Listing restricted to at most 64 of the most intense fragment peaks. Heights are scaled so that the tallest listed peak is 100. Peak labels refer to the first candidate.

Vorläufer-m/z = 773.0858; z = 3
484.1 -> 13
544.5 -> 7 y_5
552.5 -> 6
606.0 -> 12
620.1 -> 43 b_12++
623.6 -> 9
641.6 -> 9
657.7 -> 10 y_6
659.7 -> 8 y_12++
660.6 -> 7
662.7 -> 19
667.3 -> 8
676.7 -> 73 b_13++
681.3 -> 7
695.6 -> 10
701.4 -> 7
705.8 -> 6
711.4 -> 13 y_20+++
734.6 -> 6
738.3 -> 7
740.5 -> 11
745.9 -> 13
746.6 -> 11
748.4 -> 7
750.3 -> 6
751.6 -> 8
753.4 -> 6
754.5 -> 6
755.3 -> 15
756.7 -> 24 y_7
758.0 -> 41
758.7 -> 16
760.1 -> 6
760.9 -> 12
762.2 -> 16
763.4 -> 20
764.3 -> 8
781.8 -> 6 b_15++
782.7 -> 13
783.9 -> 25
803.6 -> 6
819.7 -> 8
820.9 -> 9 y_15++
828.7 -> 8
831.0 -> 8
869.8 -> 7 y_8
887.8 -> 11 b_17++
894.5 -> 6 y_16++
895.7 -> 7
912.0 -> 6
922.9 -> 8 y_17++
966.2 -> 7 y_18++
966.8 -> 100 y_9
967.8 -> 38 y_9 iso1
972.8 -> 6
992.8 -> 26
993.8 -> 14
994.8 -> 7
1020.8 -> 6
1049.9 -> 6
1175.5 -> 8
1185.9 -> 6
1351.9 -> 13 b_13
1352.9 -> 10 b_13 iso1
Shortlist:
* ADSISGFHANTHIPIVIGAQLR (confidence 0.99)
Molecular formula: C103H165N31O30
Mass error: +0.7 ppm
Explained intensity: 45%
Precursor neutral mass: 2316.236 Da
Order taken from the database: A1-D2, S3-I4, H8-N10, T11-H12, G18-R22

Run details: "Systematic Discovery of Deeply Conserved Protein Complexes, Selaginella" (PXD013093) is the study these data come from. The sample was prepared from Selaginella moellendorffii. Conditions of this sample: run type: fraction series; material: green tissue; extract: native protein extract, size exclusion chromatography; fraction: SEC fraction 23. Cleavage enzyme: trypsin. Measured on Orbitrap Fusion Lumos. Fragment masses are of low resolution, good to about 0.5 m/z.